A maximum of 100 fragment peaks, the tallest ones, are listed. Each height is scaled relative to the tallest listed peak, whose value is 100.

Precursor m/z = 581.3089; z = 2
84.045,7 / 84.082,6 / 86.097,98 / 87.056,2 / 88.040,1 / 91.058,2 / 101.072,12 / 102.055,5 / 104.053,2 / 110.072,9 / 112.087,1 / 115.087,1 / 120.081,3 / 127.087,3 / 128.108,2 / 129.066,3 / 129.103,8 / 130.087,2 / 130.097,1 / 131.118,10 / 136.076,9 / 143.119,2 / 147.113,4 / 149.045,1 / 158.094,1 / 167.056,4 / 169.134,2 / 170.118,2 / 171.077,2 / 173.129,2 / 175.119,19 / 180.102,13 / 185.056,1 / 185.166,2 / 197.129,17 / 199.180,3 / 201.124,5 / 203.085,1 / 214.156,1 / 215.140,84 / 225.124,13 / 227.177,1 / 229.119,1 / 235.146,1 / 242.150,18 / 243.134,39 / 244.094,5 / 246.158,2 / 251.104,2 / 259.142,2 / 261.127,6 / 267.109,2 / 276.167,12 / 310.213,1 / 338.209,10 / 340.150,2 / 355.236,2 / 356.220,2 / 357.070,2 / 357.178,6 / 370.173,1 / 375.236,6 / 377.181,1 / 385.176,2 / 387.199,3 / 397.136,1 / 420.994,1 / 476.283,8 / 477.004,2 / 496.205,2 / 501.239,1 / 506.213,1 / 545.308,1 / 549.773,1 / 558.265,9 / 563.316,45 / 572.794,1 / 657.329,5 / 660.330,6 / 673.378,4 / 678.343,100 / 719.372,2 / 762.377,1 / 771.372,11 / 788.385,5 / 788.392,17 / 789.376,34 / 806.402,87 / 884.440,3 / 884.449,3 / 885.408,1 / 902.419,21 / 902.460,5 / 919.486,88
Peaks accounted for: 175.119: y1+ +R; 276.167: y2+ +T; 375.236: y3+ +V; 476.283: y4+ +T; 563.316: y5+ +S; 678.343: y6+ +D; 806.402: y7+ +Q; 919.486: y8+ +L; 243.134: b2+ +EI; 356.220: b3+ +L; 158.094: y1-NH3+; 259.142: y2-NH3+; 545.308: y5-H2O+; 660.330: y6-H2O+; 788.392: y7-H2O+; 789.376: y7-NH3+; 902.460: y8-NH3+; 225.124: b2-H2O+; 338.209: b3-H2O+; 102.055: a1+; 215.140: a2+; 572.794: precursor-NH3++; 173.129: internal TV-CO; 199.180: internal IL-CO; 201.124: internal TV; 214.156: internal LQ-CO; 227.177: internal IL; 242.150: internal LQ; 244.094: internal QD; 355.236: internal ILQ; 357.178: internal LQD; 84.045: immonium E-H2O; 86.097: immonium L/I; 88.040: immonium D; 101.072: immonium Q; 112.087: immonium R-NH3
Top candidate: EILQDSTVTR (confidence 0.99)
Monoisotopic mass: 1160.6037 Da
Precursor error: -0.4 ppm
Share of listed intensity explained: 78%

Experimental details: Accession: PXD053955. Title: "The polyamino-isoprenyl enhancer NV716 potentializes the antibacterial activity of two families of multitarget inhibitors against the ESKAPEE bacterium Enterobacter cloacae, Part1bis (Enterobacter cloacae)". Taxon: Enterobacter cloacae. The sample: strain: ATCC 23355; material: cell lysate; extract: streptavidin enrichment of click-labelled proteins. Protease used: trypsin. The instrument used was Q Exactive Plus. Multiply charged fragments may be listed at their singly charged m/z, since the data were charge-deconvoluted.